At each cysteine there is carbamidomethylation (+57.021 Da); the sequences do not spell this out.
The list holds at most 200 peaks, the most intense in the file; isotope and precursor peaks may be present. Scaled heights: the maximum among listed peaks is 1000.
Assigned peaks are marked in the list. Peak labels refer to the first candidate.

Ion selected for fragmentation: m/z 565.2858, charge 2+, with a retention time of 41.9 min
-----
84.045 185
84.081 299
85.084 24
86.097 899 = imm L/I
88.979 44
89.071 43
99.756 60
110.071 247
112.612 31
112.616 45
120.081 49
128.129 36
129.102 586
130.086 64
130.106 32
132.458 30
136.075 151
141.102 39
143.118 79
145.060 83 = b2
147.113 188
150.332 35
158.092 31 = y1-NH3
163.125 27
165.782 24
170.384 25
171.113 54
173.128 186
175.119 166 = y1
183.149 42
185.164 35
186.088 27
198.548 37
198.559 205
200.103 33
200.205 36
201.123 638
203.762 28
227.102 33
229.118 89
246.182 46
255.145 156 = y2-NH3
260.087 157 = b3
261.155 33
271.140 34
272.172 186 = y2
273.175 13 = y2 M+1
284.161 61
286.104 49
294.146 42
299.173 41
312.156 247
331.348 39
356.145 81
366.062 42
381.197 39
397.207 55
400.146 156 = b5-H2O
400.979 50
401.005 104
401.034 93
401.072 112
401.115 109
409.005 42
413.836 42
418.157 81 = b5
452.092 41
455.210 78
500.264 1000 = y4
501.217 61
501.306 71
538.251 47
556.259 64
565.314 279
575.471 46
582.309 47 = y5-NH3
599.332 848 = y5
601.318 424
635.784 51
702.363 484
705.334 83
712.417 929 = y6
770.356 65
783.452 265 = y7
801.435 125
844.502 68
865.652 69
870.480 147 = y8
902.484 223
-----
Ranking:
  SGDSAIVPMPR (0.99)
Mods: none
Mass error: -2.4 ppm
Intensity explained: 41%
Observed mass: 1128.557 Da
Order not fixed by the main ion series: S1-G2, P8-M9
Probably mixed in: DLTVTPEEVK, charge 2, m/z 565.80; its peaks: y1 147.113, b2 229.118, y2 246.182, y5 601.318, y6 702.363, y7 801.435, y8 902.484

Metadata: Source species: Schistosoma mansoni. Recorded for this sample: material: esophageal fragment of adult worm; time: adult, 45 days after mouse infection. Proteolytic enzyme: trypsin. The mass spectrometer was Q Exactive HF.